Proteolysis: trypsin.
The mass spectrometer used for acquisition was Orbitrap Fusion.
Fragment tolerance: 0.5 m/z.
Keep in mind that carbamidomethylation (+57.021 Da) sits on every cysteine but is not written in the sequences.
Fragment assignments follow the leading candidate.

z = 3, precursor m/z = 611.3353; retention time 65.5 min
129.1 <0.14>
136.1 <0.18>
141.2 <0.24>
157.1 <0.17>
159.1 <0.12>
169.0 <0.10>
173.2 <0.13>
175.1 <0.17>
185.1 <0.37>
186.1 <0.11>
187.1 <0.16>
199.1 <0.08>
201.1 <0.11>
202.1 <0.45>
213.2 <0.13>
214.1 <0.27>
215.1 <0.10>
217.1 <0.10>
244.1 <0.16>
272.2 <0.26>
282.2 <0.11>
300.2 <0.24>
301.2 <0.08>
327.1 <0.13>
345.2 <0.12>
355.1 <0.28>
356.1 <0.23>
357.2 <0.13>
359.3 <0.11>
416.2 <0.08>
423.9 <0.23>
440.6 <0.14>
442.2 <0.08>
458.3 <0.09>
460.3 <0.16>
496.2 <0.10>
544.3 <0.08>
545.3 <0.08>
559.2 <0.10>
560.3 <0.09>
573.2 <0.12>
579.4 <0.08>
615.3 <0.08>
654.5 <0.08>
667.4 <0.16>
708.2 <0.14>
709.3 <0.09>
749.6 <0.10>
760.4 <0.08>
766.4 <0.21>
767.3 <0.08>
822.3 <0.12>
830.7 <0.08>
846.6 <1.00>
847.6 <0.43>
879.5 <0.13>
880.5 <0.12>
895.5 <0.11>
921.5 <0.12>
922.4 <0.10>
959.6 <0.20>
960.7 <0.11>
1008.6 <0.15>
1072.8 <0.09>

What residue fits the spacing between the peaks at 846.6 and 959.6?
The two peaks differ by 113.0; this matches leucine or isoleucine (L/I), residue mass 113.1.

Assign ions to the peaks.
immonium Y at 136.1, y1-H2O at 157.1, y1 at 175.1, b2-NH3 at 185.1, b2 at 202.1, b4 or y3 at 416.2, y7++ at 423.9, y4 at 579.4, b6-NH3 at 615.3, y6 at 749.6, b7 at 760.4, y13++ at 766.4, y7 at 846.6, y7 isotope at 847.6, y8 at 959.6, y8 isotope at 960.7, y9 at 1072.8

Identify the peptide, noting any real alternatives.
SNVDTDQIIPAVYLKR
Assignment confidence: secure